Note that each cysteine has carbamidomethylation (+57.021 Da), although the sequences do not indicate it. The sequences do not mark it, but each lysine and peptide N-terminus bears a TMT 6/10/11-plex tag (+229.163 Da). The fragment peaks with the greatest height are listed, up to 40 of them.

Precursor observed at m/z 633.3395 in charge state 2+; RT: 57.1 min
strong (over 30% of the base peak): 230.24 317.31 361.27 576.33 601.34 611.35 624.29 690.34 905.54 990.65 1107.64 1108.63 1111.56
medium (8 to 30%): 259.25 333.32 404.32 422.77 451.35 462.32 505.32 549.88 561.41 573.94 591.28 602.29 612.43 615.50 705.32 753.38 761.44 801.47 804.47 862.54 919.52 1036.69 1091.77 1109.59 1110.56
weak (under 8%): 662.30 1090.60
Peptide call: MTVEATGATR - secure, 99%
Chemical formula: C49[13C]4H93N14[15N]O18S | Monoisotopic mass: 1264.6648 Da | Mass error: -0.3 ppm | Bonds covered: 8 of 9 | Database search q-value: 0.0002 | From protein: Carbohydrate kinase PfkB domain-containing protein (PAPYR_10544, A0ABQ8UBI0) | Position in protein: 511-520 | Residues the ladder does not order: T9-R10
Interpreted peaks:
m/z 905.54: y9
m/z 624.29: parent-H2O(2+)
m/z 576.33: y6
m/z 690.34: b4
m/z 990.65: b8
m/z 361.27: b1
m/z 804.47: y8
m/z 761.44: b5
m/z 561.41: b3
m/z 705.32: y7
m/z 462.32: b2
m/z 862.54: b6
m/z 919.52: b7
m/z 333.32: a1
m/z 259.25: y2-NH3
m/z 505.32: y5
m/z 404.32: y4
m/z 662.30: a4

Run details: Source species: Paratrimastix pyriformis. The peptides come from proteins digested with trypsin. The peptide ions were fragmented by CID; the mass spectrometer was Orbitrap Fusion. Low-resolution MS/MS; allow 0.5 m/z on fragment masses.